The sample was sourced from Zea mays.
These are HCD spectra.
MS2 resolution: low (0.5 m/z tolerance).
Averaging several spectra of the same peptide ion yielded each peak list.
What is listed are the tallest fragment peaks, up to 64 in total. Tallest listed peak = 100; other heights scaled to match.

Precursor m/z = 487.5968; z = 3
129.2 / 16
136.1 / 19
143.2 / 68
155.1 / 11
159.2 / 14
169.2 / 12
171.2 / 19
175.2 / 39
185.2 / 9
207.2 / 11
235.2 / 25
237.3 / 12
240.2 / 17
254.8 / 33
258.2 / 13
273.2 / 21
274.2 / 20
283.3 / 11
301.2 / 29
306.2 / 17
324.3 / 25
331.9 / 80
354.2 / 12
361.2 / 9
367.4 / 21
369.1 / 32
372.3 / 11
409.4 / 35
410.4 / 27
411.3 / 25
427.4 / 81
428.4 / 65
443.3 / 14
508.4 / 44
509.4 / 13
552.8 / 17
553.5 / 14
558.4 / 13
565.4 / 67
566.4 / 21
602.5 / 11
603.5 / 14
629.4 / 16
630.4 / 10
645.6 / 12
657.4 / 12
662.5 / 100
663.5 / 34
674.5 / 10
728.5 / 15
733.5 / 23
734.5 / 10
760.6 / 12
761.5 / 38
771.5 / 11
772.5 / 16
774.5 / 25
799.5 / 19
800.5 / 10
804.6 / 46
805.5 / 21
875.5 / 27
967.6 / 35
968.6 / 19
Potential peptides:
* GLSVHYAAPGPHVR | 0.99
Chemical formula: C66H101N21O17 | Calculated monoisotopic mass: 1459.7684 Da | Bond coverage: 11 of 13 | Residues whose order the peaks leave open: G1-L2, H12-V13
Ions assigned: 136.1: immonium Y | 143.2: a2 | 171.2: b2 | 175.2: y1 | 240.2: b3-H2O | 254.8: y4^2+ | 258.2: b3 | 283.3: y5^2+ | 331.9: y6^2+ | 367.4: y7^2+ | 369.1: y10^3+ | 411.3: y3 | 508.4: y4 | 509.4: y4 iso1 | 552.8: y10^2+ | 565.4: y5 | 566.4: y5 iso1 | 602.5: y11^2+ | 629.4: a6 | 657.4: b6 | 662.5: y6 | 663.5: y6 iso1 | 728.5: b7 | 733.5: y7 | 734.5: y7 iso1 | 799.5: b8 | 800.5: b8 iso1 | 804.6: y8 | 805.5: y8 iso1 | 967.6: y9 | 968.6: y9 iso1